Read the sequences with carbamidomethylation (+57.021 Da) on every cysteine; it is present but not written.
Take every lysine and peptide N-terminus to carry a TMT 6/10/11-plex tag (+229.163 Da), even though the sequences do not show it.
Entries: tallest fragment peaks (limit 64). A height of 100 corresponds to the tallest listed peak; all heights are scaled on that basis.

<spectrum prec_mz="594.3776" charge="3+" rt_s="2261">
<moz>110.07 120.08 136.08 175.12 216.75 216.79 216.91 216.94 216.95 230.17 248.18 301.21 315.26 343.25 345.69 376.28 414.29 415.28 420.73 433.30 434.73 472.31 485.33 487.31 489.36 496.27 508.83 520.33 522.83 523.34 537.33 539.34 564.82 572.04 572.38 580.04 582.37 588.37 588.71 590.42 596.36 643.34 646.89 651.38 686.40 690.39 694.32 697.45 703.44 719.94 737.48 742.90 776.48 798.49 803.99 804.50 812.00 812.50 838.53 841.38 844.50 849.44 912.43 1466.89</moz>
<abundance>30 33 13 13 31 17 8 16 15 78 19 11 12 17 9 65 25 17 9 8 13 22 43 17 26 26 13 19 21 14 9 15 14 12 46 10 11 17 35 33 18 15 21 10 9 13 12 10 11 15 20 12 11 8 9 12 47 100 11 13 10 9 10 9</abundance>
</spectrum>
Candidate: LKENTFTIK
How sure: high, 99%
Not ruled out: none in contention
PTMs: only the fixed ones; Elemental formula: C74[13C]12H144N15[15N]3O21; Explained intensity: 37%; From protein: Elongator complex protein 2 (Elp2, Q496Z0); Protein positions: 254-262; Species: Rattus norvegicus
Fragment ions: 120.08 F immonium, 230.17 tag ion, 315.26 a1, 343.25 b1, 376.28 y1, 415.28 b3^2, 472.31 b4^2, 489.36 y2, 522.83 b5^2, 588.37 parent-18^3, 588.71 parent-17^3, 590.42 y3, 596.36 b6^2, 646.89 b7^2, 703.44 b8^2, 719.94 y8^2, 737.48 y4, 838.53 y5

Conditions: Sample: Rattus norvegicus. Proteins were digested with trypsin. The peptide ions were fragmented by HCD; the mass spectrometer was Q Exactive HF.